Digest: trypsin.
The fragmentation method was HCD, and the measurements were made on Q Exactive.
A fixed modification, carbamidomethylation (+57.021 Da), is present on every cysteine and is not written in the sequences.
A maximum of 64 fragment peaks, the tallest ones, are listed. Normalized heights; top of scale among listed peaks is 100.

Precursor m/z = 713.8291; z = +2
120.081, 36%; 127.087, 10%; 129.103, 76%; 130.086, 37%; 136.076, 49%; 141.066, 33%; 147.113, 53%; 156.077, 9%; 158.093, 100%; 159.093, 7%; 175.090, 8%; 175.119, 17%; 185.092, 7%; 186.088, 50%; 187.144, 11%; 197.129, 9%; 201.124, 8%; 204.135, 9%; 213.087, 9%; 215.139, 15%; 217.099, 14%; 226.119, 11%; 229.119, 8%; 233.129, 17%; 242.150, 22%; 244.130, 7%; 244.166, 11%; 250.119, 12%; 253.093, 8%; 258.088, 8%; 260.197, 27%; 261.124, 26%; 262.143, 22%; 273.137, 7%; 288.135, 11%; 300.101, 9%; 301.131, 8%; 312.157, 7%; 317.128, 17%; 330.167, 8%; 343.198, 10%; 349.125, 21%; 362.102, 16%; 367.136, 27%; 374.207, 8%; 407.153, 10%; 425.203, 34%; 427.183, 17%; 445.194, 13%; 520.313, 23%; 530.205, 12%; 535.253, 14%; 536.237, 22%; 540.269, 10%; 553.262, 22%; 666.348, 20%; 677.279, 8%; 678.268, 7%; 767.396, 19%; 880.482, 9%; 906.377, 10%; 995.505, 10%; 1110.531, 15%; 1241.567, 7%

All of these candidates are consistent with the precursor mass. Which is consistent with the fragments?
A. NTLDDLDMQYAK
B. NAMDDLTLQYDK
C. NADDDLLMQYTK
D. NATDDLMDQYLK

B fits best. Matched b and y ions per candidate: 1 for A, 12 for B, 3 for C and 5 for D.

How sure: 0.99
Peak annotations:
a(2)	158.09
y(1)-H2O	129.10
y(1)	147.11
b(2)	186.09
immonium Y	136.08
y(1)-NH3	130.09
y(3)	425.20
y(4)-NH3	536.24
y(4)	553.26
y(2)	262.14
int LQ	242.15
y(5)	666.35
y(6)	767.40
b(3)	317.13
int MDD	362.10
y(9)	1110.53
int LT	215.14
y(4)-H2O	535.25
int DDLT	445.19
int LT-CO	187.14
y(8)	995.51
int TLQ	343.20
y(7)	880.48
b(3)-NH3	300.10
int LT-H2O	197.13
int DL	229.12
int DLT	330.17
int DL-CO	201.12
y(2)-H2O	244.13
int DLT-H2O	312.16
y(10)	1241.57